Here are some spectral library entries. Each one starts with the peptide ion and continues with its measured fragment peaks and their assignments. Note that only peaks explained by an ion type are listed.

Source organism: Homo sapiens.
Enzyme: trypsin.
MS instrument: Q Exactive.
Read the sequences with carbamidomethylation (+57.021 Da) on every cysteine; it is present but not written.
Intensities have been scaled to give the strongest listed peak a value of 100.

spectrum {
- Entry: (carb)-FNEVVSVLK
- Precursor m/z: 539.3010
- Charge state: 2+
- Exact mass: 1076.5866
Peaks
120.081,100% (Imm-F)
163.086,62% (a1)
545.365,61% (y5)
446.297,35% (y4)
644.432,27% (y6)
260.196,27% (y2)
244.093,23% (int. NE)
191.081,23% (b1)
773.478,21% (y7)
887.518,20% (y8)
268.164,19% (int. VVS-H2O)
147.113,18% (y1)
305.123,16% (b2)
343.160,15% (int. NEV)
434.167,14% (b3)
129.101,11% (y1-H2O)
359.264,9% (y3)
286.175,8% (int. VVS)
226.082,7% (int. NE-H2O)
187.108,4% (int. VS)
288.098,4% (b2-NH3)
130.085,3% (y1-NH3)
242.185,3% (y2-H2O)
300.191,2% (int. SVL)
229.118,2% (int. EV)
159.113,2% (int. VS-CO)
}
Confidence: probable, 85%

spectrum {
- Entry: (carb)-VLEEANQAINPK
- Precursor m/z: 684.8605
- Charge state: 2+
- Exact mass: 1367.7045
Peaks
244.165,100% (y2)
358.208,75% (y3)
129.102,58% (y1-H2O)
143.081,58% (b1)
147.112,39% (y1)
341.181,33% (y3-NH3)
984.515,31% (y9)
256.165,30% (b2)
542.328,26% (y5)
784.426,26% (y7)
372.176,24% (int. LEE)
471.292,20% (y4)
385.210,18% (b3)
130.084,13% (y1-NH3)
514.246,8% (b4)
330.131,5% (int. EEA)
}
Confidence: probable, 90%